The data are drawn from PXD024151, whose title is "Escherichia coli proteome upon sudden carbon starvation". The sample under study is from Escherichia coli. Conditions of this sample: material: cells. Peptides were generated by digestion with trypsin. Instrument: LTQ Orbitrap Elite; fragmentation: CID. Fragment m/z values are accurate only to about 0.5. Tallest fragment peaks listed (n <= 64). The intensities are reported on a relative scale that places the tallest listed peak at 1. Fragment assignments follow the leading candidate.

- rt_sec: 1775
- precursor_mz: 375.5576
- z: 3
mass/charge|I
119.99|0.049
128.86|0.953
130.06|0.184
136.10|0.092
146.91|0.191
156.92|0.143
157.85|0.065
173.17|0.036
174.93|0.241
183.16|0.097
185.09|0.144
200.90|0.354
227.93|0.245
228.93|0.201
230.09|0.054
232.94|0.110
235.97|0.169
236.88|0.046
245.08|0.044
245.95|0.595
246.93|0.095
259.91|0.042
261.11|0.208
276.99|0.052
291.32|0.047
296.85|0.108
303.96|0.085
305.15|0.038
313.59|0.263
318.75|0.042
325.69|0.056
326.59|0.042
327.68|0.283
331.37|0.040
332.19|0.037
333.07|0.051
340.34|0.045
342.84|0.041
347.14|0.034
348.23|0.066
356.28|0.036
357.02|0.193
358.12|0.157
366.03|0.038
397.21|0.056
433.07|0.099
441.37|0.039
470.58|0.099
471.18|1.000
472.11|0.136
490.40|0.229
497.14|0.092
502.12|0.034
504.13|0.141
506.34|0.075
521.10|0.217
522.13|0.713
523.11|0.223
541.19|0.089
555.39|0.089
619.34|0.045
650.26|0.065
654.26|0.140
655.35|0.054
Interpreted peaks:
- y1-H2O+ or a2+, 156.92
- y1+, 174.93
- b2+, 185.09
- y2+, 245.95
- b6++, 327.68
- y8++, 470.58
- y4+, 471.18
- y4+ isotope, 472.11
- y9++, 506.34
- b5+, 555.39
- b6+, 654.26
- b6+ isotope, 655.35
Shortlist:
1) LADRVVPQAR [confident, 99%]
Mods: none; Error: +4.2 ppm; Intensity explained: 31%; Observed mass: 1123.651 Da